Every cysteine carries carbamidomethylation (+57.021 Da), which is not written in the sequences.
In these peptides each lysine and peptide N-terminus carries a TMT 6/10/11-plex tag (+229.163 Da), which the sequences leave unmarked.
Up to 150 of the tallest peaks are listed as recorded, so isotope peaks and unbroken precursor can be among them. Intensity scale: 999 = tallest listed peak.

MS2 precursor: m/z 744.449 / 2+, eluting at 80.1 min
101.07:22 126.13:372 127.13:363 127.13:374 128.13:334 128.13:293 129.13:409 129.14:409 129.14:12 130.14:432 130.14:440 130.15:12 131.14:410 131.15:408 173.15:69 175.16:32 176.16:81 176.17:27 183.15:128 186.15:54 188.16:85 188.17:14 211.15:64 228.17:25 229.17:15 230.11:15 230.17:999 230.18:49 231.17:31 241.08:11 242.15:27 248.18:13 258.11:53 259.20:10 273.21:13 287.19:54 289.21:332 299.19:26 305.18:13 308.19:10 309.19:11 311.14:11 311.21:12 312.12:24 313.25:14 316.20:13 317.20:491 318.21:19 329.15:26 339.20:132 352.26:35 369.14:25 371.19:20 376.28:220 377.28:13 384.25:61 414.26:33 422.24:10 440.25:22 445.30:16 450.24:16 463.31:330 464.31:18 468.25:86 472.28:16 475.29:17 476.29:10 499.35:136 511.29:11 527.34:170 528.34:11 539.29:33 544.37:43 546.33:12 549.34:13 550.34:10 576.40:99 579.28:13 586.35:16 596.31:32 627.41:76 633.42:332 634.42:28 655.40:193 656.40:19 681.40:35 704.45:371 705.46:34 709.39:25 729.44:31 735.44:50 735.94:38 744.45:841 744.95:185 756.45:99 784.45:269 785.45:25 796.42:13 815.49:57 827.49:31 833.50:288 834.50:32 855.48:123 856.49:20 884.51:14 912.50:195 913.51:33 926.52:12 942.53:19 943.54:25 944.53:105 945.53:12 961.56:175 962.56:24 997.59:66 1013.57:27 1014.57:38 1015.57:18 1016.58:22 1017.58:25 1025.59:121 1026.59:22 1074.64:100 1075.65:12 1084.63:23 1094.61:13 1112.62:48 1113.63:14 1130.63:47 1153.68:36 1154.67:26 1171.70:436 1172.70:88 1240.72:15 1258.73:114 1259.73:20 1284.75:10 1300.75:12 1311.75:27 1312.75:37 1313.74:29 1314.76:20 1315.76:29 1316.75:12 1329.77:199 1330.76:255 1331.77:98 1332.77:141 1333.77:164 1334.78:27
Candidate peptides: {"SPLQEAGLSK": "99%"}
Explained intensity: 83% | Cleavages seen: 9 of 9 | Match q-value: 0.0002 | Protein match: ExsB family protein (Dhaf_1385, B8G2C3) | Protein positions: 142-151 | Neutral mass: 1486.883 Da | Stretches of unproven order: none
Fragment matches: 230.17 (tag ion), 744.45 (precursor²⁺), 317.20 (b1), 130.14 (reporter), 1171.70 (y9), 130.14 (reporter), 131.14 (reporter), 129.13 (reporter), 129.14 (reporter), 131.15 (reporter), 127.13 (reporter), 126.13 (reporter), 704.45 (y5), 127.13 (reporter), 128.13 (reporter), 289.21 (a1), 633.42 (y4), 463.31 (y2), 128.13 (reporter), 833.50 (y6), 784.45 (b5), 376.28 (y1), 912.50 (b7), 655.40 (b4), 744.95 (precursor²⁺ 13C), 961.56 (y7), 527.34 (b3), 499.35 (a3), 339.20 (int(PLQ)), 183.15 (int(PL-CO)), 855.48 (b6), 1025.59 (b8), 944.53 (y7-NH3), 1074.64 (y8), 756.45 (a5), 576.40 (y3), 1172.70 (y9 13C), 468.25 (int(PLQE)), 627.41 (a4), 997.59 (a8), 211.15 (int(PL)), 815.49 (y6-H2O), 258.11 (int(QE)), 735.44 (precursor-H2O²⁺), 1112.62 (b9), 735.94 (precursor-H2O²⁺ 13C), 1153.68 (y9-H2O), 705.46 (y5 13C), 539.29 (int(PLQEA)), 414.26 (b2), 913.51 (b7 13C), 834.50 (y6 13C), 596.31 (int(PLQEAG)), 231.17 (tag ion 13C), 827.49 (a6), 634.42 (y4 13C), 242.15 (int(LQ)), 1154.67 (y9-NH3), 329.15 (int(QEA)), 943.54 (y7-H2O), 785.45 (b5 13C), 962.56 (y7 13C), 1084.63 (a9), 101.07 (imm(Q)), 1026.59 (b8 13C), 856.49 (b6 13C), 371.19 (int(LQE)), 318.21 (b1 13C), 656.40 (b4 13C), 464.31 (y2 13C), 472.28 (y7-H2O²⁺), 445.30 (y2-H2O), 586.35 (y9²⁺), 230.11 (int(QE-CO)), 884.51 (a7), 1113.63 (b9 13C), 1094.61 (b9-H2O), 377.28 (y1 13C), 1075.65 (y8 13C), 945.53 (y7-NH3 13C), 129.14 (reporter), 130.15 (reporter), 528.34 (b3 13C), 311.14 (int(QEA-H2O))

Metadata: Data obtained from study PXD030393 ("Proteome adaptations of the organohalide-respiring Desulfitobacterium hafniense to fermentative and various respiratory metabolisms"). The biological material was derived from Desulfitobacterium hafniense DCB-2. Sample details: strain: DCB-2; material: cells; extract: OFF-Gel peptide fraction; fraction: 07. The proteins had been digested by trypsin. Instrument: Orbitrap Fusion Lumos; fragmentation: HCD.